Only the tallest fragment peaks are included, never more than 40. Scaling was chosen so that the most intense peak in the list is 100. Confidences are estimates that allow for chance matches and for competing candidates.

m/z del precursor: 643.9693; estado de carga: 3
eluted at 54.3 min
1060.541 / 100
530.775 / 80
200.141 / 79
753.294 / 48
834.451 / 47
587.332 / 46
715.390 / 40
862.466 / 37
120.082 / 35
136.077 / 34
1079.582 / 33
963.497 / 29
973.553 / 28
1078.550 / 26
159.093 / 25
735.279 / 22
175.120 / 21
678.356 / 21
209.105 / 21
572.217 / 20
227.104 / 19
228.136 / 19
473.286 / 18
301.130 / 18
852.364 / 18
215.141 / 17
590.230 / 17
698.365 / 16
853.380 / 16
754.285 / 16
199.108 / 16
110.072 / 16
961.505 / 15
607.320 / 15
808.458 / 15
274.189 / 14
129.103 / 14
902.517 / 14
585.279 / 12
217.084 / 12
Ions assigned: 110.072 [imm. H] | 120.082 [imm. F] | 136.077 [imm. Y] | 175.120 [y1] | 301.130 [b2] | 473.286 [y4] | 530.775 [y9-H2O++] | 572.217 [b5-H2O] | 587.332 [y5] | 590.230 [b5] | 698.365 [y6-NH3] | 715.390 [y6] | 735.279 [b6-H2O] | 753.294 [b6] | 852.364 [b7] | 862.466 [y7] | 1060.541 [y9-H2O] | 1078.550 [y9]
First choice: HYDSSYVSEFQNANLR (confidence 99%)
PTMs: none | Calculated mass: 1928.8653 Da | Bond coverage: 9 of 15 | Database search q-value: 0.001 | Measured neutral mass: 1928.886 Da

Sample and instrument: The proteins had been digested by trypsin. Setup: Orbitrap Fusion Lumos, HCD.